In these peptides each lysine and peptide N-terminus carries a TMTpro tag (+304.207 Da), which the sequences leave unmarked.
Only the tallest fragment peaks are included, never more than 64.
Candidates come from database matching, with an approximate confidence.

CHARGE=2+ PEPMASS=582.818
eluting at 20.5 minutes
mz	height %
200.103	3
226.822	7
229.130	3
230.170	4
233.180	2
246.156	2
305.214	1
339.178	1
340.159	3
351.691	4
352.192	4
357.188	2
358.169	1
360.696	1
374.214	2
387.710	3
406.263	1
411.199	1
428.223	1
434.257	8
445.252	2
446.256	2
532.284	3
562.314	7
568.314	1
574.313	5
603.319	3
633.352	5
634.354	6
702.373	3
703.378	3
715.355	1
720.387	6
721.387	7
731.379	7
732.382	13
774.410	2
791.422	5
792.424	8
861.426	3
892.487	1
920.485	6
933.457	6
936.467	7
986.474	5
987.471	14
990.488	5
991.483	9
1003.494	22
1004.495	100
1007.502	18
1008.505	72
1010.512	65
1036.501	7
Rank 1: EQASAQAR (90%)
Theoretical neutral mass: 1163.6219 Da; Matched intensity: 12%; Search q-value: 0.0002; From protein: Uncharacterized protein (Bd2697, Q6MJS2); Position in protein: 122-129; Organism: Bdellovibrio bacteriovorus
Fragment matches: [(246.156, "y2"), (374.214, "y3"), (445.252, "y4"), (532.284, "y5"), (603.319, "y6"), (731.379, "y7"), (434.257, "b1"), (562.314, "b2"), (633.352, "b3"), (720.387, "b4"), (791.422, "b5"), (229.130, "y2-NH3"), (357.188, "y3-NH3"), (428.223, "y4-NH3"), (702.373, "b4-H2O"), (406.263, "a1"), (305.214, "cleaved tag")]

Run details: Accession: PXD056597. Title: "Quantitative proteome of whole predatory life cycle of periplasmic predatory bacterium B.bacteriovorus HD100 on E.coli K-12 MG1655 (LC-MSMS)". Source organism: Bdellovibrio bacteriovorus HD100. Recorded for this sample: strain: HD100 and K-12 MG1655; material: cell pellet; genotype: wild type; medium: Ca/HEPES buffer. Enzyme used for proteolysis: trypsin. Instrument used: Orbitrap Fusion Lumos.